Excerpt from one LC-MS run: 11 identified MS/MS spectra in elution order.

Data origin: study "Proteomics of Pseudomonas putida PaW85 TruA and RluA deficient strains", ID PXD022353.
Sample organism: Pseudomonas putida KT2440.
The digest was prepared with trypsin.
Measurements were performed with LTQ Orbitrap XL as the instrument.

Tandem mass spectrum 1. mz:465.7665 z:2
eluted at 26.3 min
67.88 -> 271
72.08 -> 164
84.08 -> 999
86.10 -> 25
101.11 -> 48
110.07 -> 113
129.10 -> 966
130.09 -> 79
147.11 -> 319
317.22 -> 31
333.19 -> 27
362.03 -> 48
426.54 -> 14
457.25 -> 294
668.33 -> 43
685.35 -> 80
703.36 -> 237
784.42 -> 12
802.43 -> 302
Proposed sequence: KVEQEAVK
Reliability: secure
Protein's organism: Pseudomonas putida
Order not shown by the fragments: E3-E5
Fragment assignments:
147.11	y1
317.22	y3
703.36	y6
802.43	y7
685.35	b6
784.42	b7
129.10	y1-H2O
130.09	y1-NH3
101.11	a1
457.25	parent-NH3++
72.08	Imm-V
84.08	Imm-K-NH3

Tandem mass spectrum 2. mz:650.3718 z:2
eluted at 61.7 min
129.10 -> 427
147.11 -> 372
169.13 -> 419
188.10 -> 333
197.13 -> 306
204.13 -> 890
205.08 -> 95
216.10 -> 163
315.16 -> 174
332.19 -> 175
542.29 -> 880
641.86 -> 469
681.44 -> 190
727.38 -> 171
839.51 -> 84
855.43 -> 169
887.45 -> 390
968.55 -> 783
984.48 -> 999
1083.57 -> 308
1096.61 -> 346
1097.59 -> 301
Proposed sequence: RIAQVLSAEQGK
Reliability: probable
Protein's organism: Pseudomonas putida
Order not shown by the fragments: R1-L6, S7-A8
Fragment assignments:
147.11	y1
204.13	y2
332.19	y3
681.44	b6
839.51	b8
968.55	b9
1096.61	b10
129.10	y1-H2O
315.16	y3-NH3
641.86	parent-NH3++

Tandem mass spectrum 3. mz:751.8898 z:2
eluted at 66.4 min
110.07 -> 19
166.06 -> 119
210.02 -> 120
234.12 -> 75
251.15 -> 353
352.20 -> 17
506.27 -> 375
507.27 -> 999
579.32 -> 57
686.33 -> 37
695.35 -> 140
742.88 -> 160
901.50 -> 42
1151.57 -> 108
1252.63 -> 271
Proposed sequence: IHTSYQQAVAATGR
Reliability: probable
Protein's organism: Pseudomonas putida
Order not shown by the fragments: S4-Y5, Q6-R14
Fragment assignments:
901.50	y9
1151.57	y11
1252.63	y12
695.35	y13++
251.15	b2
352.20	b3
686.33	y13-H2O++
742.88	parent-H2O++
110.07	Imm-H

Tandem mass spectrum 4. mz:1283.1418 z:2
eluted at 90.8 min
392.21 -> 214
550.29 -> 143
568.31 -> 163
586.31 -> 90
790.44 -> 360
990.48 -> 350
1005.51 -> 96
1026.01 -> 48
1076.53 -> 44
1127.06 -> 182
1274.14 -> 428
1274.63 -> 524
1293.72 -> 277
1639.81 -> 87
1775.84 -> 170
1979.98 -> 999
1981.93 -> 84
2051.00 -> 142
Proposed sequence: AGAITTAPNESSGDLKFDGNKVSGTK
Reliability: probable
Protein's organism: Pseudomonas putida
Order not shown by the fragments: A1-I4, P8-E10, S11-D14, L15-D18, G19-V22, S23-K26
Fragment assignments:
392.21	y4
790.44	y8
1293.72	y12
1639.81	y16
1979.98	y19
990.48	y19++
2051.00	y20
1026.01	y20++
1076.53	y21++
1127.06	y22++
586.31	b7
1775.84	b18
568.31	b7-H2O
1274.14	parent-H2O++
1274.63	parent-NH3++

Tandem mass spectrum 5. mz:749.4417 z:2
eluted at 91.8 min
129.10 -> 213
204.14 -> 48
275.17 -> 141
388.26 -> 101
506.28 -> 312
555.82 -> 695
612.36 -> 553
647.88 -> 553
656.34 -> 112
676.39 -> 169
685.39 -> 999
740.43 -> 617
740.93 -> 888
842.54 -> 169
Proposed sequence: IRRDDEIIVIAGK
Reliability: secure
Protein's organism: Pseudomonas putida
Order not shown by the fragments: I1-D5, E6-I8
Fragment assignments:
204.14	y2
275.17	y3
388.26	y4
842.54	y8
656.34	b5
506.28	b8++
555.82	b9++
612.36	b10++
647.88	b11++
676.39	b12++
129.10	y1-H2O
740.43	parent-H2O++
740.93	parent-NH3++

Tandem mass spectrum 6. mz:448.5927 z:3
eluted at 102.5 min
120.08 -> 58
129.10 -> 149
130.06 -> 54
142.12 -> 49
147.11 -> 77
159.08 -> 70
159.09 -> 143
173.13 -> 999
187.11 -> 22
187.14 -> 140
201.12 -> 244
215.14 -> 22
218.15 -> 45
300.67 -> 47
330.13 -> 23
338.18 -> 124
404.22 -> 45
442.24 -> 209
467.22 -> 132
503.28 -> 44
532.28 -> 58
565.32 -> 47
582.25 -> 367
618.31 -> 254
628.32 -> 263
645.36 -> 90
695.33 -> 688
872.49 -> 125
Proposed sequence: LTSAVNLLNDRK
Reliability: probable
Protein's organism: Pseudomonas putida
Order not shown by the fragments: L1-T2, S3-V5, N6-L7, N9-R11
Fragment assignments:
147.11	y1
532.28	y4
645.36	y5
872.49	y7
565.32	y10++
215.14	b2
129.10	y1-H2O
187.14	a2

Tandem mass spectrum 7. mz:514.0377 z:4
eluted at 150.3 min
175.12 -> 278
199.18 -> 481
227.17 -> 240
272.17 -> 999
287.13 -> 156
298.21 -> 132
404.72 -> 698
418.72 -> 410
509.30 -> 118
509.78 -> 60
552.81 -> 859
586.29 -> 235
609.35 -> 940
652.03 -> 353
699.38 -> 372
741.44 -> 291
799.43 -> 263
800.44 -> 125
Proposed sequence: VSGRGELHLSVLIETMRR
Reliability: probable
Protein's organism: Pseudomonas putida
Order not shown by the fragments: S2-E6, V11-R17
Fragment assignments:
175.12	y1
509.30	y8++
552.81	y9++
609.35	y10++
652.03	y17+++
586.29	b6
699.38	b7
418.72	b8++
509.78	parent-NH3++++
199.18	internal-LI-CO
227.17	internal-LI

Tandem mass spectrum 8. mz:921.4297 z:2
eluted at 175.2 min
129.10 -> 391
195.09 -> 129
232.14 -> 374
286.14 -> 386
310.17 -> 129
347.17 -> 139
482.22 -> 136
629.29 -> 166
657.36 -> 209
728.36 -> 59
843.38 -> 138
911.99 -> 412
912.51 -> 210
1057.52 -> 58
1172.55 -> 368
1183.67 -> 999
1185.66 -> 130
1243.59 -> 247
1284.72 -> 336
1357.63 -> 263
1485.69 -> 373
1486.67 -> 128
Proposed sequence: GDIAGANADTLDVFGDYK
Reliability: secure
Protein's organism: Pseudomonas putida
Order not shown by the fragments: G1-I3, G5-A6, T10-L11, G15-D16, Y17-K18
Fragment assignments:
310.17	y2
482.22	y4
629.29	y5
728.36	y6
843.38	y7
1057.52	y9
1172.55	y10
1243.59	y11
1357.63	y12
1485.69	y14
286.14	b3
129.10	y1-H2O

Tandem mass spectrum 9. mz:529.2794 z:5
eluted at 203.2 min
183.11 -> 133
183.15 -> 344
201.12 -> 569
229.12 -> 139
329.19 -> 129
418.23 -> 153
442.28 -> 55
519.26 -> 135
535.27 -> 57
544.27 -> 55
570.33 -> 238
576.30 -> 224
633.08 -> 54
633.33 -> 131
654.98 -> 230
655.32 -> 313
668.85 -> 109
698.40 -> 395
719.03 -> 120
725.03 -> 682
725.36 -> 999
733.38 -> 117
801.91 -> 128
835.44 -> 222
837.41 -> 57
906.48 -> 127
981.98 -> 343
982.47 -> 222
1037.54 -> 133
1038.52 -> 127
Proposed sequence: LDIKPLGTMAHEWIMAHQQLGPR
Reliability: secure
Protein's organism: Pseudomonas putida
Order not shown by the fragments: L1-D2, I3-K4, G7-M9, W13-I14, G21-R23
Fragment assignments:
329.19	y3
442.28	y4
570.33	y5
698.40	y6
835.44	y7
418.23	y7++
906.48	y8
1037.54	y9
519.26	y9++
668.85	y11++
733.38	y12++
801.91	y13++
837.41	y14++
981.98	y17++
654.98	y17+++
1038.52	y18++
725.03	y19+++
229.12	b2
201.12	a2
655.32	y17+++ isotope
725.36	y19+++ isotope

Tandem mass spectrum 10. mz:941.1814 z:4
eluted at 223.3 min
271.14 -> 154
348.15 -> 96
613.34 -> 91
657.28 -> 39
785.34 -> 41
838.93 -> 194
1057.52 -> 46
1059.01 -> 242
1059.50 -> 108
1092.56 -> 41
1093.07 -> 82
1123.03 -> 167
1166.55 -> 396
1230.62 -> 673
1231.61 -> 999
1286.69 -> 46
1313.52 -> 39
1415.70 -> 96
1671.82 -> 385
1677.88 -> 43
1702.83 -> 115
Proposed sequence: AQAAADEQMQGETVSGAGDEITDAEFESLLDQLHGK
Reliability: probable
Protein's organism: Pseudomonas putida
Order not shown by the fragments: A1-A3, A4-E7, M9-V14, G16-A17, G18-I21, T22-A24, F26-K36
Fragment assignments:
1286.69	y11
1415.70	y12
1702.83	y15
1059.01	y19++
1123.03	y21++
1166.55	y22++
271.14	b3
657.28	b7
785.34	b8
348.15	internal-AEF

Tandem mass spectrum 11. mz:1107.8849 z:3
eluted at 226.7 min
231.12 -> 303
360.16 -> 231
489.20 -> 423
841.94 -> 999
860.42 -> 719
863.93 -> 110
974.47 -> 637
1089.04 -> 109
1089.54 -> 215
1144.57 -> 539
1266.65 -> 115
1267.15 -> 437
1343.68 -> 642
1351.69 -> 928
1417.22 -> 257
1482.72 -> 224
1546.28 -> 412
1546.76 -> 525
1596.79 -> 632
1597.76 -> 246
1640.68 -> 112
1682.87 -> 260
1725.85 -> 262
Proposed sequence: MVEEMGLELITHVNPEGVAQGINPFTHGSSK
Reliability: probable
Protein's organism: Pseudomonas putida
Order not shown by the fragments: M1-V2, G6-L7, E8-I10, T11-V13, P15-V18, A19-Q20, G21-I22, P24-K31
Fragment assignments:
860.42	y8
974.47	y9
1144.57	y11
1343.68	y13
1725.85	y17
1089.04	y21++
1266.65	y24++
1351.69	y26++
1417.22	y27++
1546.28	y29++
231.12	b2
360.16	b3
489.20	b4
1482.72	b13
1596.79	b14
1089.54	b20++